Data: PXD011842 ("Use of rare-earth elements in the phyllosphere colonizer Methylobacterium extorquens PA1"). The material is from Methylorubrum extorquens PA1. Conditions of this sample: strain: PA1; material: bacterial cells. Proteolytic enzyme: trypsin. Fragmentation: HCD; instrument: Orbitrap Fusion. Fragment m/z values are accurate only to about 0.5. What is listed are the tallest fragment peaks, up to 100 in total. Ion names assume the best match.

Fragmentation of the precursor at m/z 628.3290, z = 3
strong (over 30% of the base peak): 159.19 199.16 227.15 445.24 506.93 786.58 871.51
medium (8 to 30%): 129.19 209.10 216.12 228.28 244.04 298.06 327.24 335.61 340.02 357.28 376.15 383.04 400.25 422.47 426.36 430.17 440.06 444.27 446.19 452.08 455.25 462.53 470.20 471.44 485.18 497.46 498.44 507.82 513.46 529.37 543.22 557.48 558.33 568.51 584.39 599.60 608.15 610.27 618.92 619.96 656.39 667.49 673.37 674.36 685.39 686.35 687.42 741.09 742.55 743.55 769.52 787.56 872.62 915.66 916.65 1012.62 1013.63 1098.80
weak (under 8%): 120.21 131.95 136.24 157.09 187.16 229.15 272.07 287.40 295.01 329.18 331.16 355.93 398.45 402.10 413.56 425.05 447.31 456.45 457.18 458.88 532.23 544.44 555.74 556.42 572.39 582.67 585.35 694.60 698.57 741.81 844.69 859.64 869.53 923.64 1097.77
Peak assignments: 120.21 -> immonium F, 159.19 -> immonium W, 199.16 -> b2-NH3, 209.10 -> y2-H2O, 216.12 -> b2, 227.15 -> y2, 298.06 -> y3, 329.18 -> b3, 444.27 -> b4, 445.24 -> y4, 446.19 -> y4 13C, 506.93 -> y9++, 529.37 -> a5, 557.48 -> b5, 558.33 -> y5, 673.37 -> y6, 674.36 -> y6 13C, 685.39 -> b7, 686.35 -> b7 13C, 786.58 -> y7, 787.56 -> y7 13C, 871.51 -> b8, 872.62 -> b8 13C, 1012.62 -> y9, 1013.63 -> y9 13C
Leading candidate: SKLDLAGWPEIDIFAHA [secure]
Modified residues: none
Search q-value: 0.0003
Precursor neutral mass: 1881.965 Da